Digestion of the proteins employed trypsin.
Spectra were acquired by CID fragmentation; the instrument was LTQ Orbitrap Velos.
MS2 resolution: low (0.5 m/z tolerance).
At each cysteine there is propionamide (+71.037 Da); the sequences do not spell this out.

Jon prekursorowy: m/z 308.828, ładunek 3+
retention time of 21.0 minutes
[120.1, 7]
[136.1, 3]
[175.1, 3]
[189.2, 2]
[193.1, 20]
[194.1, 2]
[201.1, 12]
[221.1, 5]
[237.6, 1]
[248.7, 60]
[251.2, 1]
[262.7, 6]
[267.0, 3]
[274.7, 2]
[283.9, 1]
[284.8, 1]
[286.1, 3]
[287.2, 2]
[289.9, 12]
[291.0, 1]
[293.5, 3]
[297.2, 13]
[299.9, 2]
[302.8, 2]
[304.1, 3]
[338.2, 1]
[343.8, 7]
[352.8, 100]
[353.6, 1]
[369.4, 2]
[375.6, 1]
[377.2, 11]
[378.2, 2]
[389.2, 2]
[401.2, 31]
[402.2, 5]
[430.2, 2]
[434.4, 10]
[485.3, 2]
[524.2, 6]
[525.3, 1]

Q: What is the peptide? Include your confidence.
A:
* GYRFPER (firm, 99%)

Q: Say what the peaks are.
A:
352.8  y(5)(2+)
401.2  y(3)
193.1  a(2)
201.1  y(3)(2+)
289.9  y(6)(3+)
377.2  b(3)
434.4  y(6)(2+)
120.1  Imm-F
262.7  b(4)(2+)
524.2  b(4)
221.1  b(2)
402.2  y(3) isotope
175.1  y(1)
136.1  Imm-Y
304.1  y(2)
286.1  y(2)-H2O
274.7  y(4)(2+)
378.2  b(3) isotope
525.3  b(4) isotope

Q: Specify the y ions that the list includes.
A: y1, y2, y3, y4, y5 and y6.